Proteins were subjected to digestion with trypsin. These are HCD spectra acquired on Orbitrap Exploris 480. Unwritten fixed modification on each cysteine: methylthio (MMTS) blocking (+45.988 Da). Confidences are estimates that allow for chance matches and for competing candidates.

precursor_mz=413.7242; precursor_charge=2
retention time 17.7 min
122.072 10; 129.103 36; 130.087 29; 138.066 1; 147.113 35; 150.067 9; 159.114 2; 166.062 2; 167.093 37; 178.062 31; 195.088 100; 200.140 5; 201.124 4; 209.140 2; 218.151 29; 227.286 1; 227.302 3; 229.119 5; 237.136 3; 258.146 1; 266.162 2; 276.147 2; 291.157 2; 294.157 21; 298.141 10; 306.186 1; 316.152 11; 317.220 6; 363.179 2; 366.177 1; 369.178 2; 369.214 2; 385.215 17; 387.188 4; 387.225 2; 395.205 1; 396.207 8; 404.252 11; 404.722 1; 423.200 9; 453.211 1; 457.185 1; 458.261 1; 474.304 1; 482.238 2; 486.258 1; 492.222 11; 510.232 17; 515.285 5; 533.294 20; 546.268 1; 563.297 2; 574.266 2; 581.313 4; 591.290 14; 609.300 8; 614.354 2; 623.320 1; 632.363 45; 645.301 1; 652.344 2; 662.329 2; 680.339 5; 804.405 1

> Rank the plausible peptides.
GHVESVAK
Match confidence: 0.99

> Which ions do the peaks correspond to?
129.103: y1-H2O
130.087: y1-NH3
147.113: y1
167.093: a2
195.088: b2
200.140: y2-H2O
201.124: y2-NH3
209.140: internal-HV-CO
218.151: y2
229.119: internal-VE
237.136: internal-HV
258.146: y5-H2O²⁺
266.162: a3
276.147: b3-H2O
294.157: b3
298.141: internal-VES-H2O
316.152: internal-VES
317.220: y3
366.177: internal-HVE
385.215: y7²⁺
387.188: internal-ESVA
387.225: y4-NH3
395.205: a4
404.252: y4
404.722: parent-H2O²⁺
423.200: b4
453.211: internal-HVES
482.238: a5
492.222: b5-H2O
510.232: b5
515.285: y5-H2O
533.294: y5
591.290: b6-H2O
609.300: b6
614.354: y6-H2O
632.363: y6
652.344: a7
662.329: b7-H2O
680.339: b7

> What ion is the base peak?
Ion b2 is the peak at m/z 195.088: the first 2 residues (GH), charge 1+.